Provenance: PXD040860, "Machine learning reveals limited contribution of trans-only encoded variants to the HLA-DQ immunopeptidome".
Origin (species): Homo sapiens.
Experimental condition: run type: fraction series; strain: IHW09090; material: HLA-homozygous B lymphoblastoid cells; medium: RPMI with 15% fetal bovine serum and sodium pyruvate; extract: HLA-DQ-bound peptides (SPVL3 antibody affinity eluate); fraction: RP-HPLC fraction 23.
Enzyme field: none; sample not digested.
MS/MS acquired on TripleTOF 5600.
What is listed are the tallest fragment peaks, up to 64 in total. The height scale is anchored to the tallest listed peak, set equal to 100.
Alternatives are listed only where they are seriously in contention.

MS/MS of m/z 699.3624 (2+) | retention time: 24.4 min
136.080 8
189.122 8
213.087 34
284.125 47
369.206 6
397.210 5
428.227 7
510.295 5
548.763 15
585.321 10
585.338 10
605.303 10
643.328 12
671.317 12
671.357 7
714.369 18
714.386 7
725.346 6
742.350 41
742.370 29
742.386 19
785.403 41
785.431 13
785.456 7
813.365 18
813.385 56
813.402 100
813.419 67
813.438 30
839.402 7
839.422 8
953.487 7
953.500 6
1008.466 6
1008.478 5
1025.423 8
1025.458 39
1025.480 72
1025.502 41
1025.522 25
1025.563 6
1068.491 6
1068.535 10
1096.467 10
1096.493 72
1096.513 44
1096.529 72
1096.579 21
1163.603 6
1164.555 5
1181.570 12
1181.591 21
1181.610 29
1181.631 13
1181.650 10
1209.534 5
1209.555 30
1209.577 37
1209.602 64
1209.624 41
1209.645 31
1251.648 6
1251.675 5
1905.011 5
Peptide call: RAAEGWAAPDALLG [firm]
Error: +0.2 ppm; Cleavages seen: 7 of 13; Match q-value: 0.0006; Source protein: Neurogenic locus notch homolog protein 1 (NOTCH1, P46531); Precursor neutral mass: 1396.710 Da; Residues whose order the peaks leave open: R1-E4, G5-W6, P9-D10, L13-G14
Assignments:
ion	m/z
b8	813.402
b10	1025.480
b12	1209.602
APD internal	284.125
b11	1096.513
a8	785.403
b7	742.370
a12	1181.610
a7	714.369
b11 2+	548.763
b6	671.317
a6	643.328
b12 2+	605.303
y6	585.321
y2	189.122
b4	428.227
b10-NH3	1008.466
b7-NH3	725.346
PDALL internal	510.295
PDAL internal	397.210